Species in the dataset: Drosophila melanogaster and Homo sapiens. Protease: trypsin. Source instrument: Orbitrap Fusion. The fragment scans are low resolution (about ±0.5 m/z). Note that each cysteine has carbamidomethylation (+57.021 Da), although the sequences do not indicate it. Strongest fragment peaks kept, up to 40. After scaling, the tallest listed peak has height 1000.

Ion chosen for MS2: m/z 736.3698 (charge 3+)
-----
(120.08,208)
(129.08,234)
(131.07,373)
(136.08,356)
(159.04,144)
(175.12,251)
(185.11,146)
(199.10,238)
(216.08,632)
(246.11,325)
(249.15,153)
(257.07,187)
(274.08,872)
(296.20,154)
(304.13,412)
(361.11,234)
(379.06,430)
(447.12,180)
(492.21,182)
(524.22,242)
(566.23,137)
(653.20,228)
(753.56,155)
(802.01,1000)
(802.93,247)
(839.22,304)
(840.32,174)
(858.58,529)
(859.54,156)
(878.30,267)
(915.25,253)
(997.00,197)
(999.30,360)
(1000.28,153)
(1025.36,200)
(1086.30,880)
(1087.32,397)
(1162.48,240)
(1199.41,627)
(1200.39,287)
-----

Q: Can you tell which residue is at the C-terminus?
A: Arginine, i.e. R.

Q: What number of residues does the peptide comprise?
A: It contains 19 residues.

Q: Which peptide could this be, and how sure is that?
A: TNYILPTLEHFTTGSIDER [99%]

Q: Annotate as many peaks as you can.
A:
802.01 y14^2
216.08 b2
858.58 y15^2
379.06 b3
304.13 y2
136.08 imm. Y
878.30 y8
915.25 y16^2
175.12 y1
1162.48 y10
199.10 b2-17
361.11 b3-18
120.08 imm. F
1025.36 y9
997.00 y17^2
492.21 b4
753.56 y13^2

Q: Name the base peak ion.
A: Ion y14^2 is the peak at m/z 802.01: the last 14 residues (PTLEHFTTGSIDER), charge 2+.

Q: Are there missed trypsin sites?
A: None were missed.

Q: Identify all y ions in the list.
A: y1, y2, y8, y9, y10, y13, y14, y15, y16 and y17.

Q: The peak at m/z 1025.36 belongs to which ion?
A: That's y9 at m/z 1025.36, in other words the last 9 residues (FTTGSIDER), charge 1+.